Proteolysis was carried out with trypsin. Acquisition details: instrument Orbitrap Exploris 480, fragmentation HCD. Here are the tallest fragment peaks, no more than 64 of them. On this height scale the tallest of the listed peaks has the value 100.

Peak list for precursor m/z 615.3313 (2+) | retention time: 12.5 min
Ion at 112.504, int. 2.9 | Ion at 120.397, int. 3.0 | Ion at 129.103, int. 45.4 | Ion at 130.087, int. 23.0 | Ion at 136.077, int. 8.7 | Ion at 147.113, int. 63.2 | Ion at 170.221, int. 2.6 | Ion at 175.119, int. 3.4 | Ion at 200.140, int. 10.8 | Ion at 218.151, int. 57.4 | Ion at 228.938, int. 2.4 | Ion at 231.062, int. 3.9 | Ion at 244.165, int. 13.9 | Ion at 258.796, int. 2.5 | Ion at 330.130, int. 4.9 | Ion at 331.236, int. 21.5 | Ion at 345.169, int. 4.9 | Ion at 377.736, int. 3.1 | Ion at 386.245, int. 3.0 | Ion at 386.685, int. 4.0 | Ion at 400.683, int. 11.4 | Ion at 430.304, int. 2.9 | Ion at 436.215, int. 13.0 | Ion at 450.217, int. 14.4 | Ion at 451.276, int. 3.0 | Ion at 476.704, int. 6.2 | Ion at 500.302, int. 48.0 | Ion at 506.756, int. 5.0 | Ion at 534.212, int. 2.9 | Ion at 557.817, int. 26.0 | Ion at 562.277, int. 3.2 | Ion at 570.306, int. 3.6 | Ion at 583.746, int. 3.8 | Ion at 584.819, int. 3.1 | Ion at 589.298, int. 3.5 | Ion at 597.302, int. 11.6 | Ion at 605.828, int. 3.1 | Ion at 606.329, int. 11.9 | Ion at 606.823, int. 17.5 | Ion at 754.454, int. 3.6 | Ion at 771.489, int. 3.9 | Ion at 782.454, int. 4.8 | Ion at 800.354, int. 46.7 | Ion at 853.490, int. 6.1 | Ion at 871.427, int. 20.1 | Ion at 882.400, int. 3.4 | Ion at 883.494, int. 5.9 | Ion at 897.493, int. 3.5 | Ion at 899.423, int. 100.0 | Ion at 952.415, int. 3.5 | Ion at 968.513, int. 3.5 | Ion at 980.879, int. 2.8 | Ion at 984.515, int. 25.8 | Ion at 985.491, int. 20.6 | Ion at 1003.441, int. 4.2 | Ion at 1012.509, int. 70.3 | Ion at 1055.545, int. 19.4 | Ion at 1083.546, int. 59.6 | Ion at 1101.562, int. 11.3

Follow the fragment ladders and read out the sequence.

Converting the precursor at m/z 615.3313 (2+) to neutral mass gives 1228.648 Da.

y ladder, starting at 19.018 for water plus a proton, read from the C-terminus:
y1 147.113: +128.095 = K
y2 218.151: +71.038 = A
y3 331.236: +113.085 = L/I
y4 430.304: +99.068 = V
y 771.489: +341.185 = an unassigned stretch
Subtract the last y ion from the whole peptide (MH+): 458.17 = an unassigned stretch

Starting from a proton (1.007), the b series reads from the N-terminus:
b2 231.062: +230.055 = a gap consistent with D + D
b3 330.130: +99.068 = V
b 800.354: +470.224 = an unassigned stretch
b 899.423: +99.069 = V
b 1012.509: +113.086 = L/I
b 1083.546: +71.037 = A
Final b -> MH+ less water: 128.10 = K

Joining the ladders at b 330.130 and y 771.489: 129.04 = E

These singly charged ions give only part of the sequence: (230.055 Da)VE(341.185 Da)VLAK. L stands for leucine or isoleucine, which have the same mass.

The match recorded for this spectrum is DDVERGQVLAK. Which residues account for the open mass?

DD weighs 230.054, for the gap of 230.055.
RGQ weighs 341.181, for the gap of 341.185.
Its calculated mass is 1228.641 Da, and the precursor gives 1228.648.

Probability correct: 99%
Peaks accounted for:
| m/z | ion |
|---|---|
| 129.103 | y1-H2O |
| 130.087 | y1-NH3 |
| 147.113 | y1 |
| 200.140 | y2-H2O |
| 218.151 | y2 |
| 231.062 | b2 |
| 330.130 | b3 |
| 331.236 | y3 |
| 377.736 | y7-NH3^2 |
| 386.245 | y7^2 |
| 400.683 | b7^2 |
| 430.304 | y4 |
| 450.217 | b8^2 |
| 500.302 | y9^2 |
| 506.756 | b9^2 |
| 557.817 | y10^2 |
| 606.329 | precursor-H2O^2 |
| 606.823 | precursor-NH3^2 |
| 754.454 | y7-NH3 |
| 771.489 | y7 |
| 800.354 | b7 |
| 871.427 | a8 |
| 882.400 | b8-NH3 |
| 883.494 | y8-NH3 |
| 899.423 | b8 |
| 984.515 | a9 |
| 1012.509 | b9 |
| 1083.546 | b10 |